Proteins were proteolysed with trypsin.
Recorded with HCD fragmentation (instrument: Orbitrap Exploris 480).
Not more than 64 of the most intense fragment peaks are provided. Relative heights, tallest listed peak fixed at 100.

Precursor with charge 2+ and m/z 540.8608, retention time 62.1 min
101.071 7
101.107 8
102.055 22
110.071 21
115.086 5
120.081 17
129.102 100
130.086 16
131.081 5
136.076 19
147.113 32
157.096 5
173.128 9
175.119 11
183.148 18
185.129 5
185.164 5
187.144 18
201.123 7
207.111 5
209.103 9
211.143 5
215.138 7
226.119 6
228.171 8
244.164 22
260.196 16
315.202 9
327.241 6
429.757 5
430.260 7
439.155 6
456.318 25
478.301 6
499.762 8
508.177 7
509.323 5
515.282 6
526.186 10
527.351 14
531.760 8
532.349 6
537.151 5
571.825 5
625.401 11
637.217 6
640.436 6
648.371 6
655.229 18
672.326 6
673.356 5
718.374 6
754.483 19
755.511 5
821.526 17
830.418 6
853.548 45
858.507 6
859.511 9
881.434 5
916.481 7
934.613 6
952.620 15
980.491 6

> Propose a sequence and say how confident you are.
KVVNLAPVLK
How sure: 0.99

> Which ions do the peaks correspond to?
y1	147.113
y2	260.196
y4	456.318
y5	527.351
y6	640.436
y7	754.483
y8	853.548
y9	952.620
b2	228.171
b3	327.241
b6	625.401
b8	821.526
b9	934.613
y1-H2O	129.102
y1-NH3	130.086
b2-NH3	211.143
a1	101.107
p-NH3 2+	532.349

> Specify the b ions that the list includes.
b2, b3, b6, b8 and b9.

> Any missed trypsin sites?
missed=1; after K1.

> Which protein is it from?
Conserved hypothetical exported protein (RL2700, Q1MFT4, Rhizobium johnstonii), residues 244 to 253 (other genes whose proteins hold it: 12).